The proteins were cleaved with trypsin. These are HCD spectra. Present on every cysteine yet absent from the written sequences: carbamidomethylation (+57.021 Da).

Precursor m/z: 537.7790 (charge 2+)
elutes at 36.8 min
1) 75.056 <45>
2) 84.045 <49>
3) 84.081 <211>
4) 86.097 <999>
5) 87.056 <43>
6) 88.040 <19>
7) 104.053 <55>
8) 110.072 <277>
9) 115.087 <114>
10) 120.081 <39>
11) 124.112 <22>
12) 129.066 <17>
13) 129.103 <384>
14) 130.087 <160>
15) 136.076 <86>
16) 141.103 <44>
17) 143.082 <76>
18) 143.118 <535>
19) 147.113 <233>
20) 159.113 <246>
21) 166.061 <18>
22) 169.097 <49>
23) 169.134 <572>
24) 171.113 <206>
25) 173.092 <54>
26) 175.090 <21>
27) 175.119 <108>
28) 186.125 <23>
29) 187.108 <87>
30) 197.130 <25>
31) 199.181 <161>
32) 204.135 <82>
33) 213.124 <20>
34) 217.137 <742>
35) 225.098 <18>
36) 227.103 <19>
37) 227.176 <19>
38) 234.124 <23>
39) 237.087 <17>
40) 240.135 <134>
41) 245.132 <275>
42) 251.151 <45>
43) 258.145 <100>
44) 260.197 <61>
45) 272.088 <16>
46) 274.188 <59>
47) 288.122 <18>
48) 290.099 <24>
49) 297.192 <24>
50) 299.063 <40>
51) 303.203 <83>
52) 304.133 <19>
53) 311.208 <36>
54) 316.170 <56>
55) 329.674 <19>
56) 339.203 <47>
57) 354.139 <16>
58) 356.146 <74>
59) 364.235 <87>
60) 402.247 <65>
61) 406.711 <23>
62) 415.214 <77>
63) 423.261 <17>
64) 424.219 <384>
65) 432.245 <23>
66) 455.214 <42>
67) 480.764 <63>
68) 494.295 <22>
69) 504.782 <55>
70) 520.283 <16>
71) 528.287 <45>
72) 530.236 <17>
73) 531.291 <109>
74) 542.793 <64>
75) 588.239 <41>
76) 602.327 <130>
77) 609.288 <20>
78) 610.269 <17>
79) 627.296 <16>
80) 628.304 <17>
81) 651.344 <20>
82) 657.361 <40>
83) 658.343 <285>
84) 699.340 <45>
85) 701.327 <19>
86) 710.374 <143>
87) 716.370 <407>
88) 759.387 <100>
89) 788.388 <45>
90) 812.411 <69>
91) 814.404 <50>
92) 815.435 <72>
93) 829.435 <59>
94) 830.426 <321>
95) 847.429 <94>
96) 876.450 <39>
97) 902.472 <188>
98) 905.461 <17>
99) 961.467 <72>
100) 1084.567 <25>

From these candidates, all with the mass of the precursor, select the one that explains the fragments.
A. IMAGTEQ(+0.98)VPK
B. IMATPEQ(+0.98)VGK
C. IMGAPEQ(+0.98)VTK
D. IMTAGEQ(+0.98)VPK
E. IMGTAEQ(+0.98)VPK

Best fit: B
Number of matched b and y ions: 6 for A, 11 for B, 4 for C, 6 for D and 4 for E.

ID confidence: almost certain
Fragment ions: y1 +K at 147.113 | y2 +G at 204.135 | y3 +V at 303.203 | y4 +Q(+0.98) at 432.245 | y6 +PE at 658.343 | y6++ at 329.674 | y7 +T at 759.387 | y8 +A at 830.426 | y9 +M at 961.467 | b2 +IM at 245.132 | b3 +A at 316.170 | y1-H2O at 129.103 | y1-NH3 at 130.087 | y2-H2O at 186.125 | y2-NH3 at 187.108 | y8-H2O at 812.411 | y8-H2O++ at 406.711 | a2 at 217.137 | internal-MAT at 304.133 | internal-PEQ(+0.98) at 356.146 | internal-PEQ(+0.98)V at 455.214 | E-H2O immonium at 84.045 | K-NH3 immonium at 84.081 | L/I immonium at 86.097 | M immonium at 104.053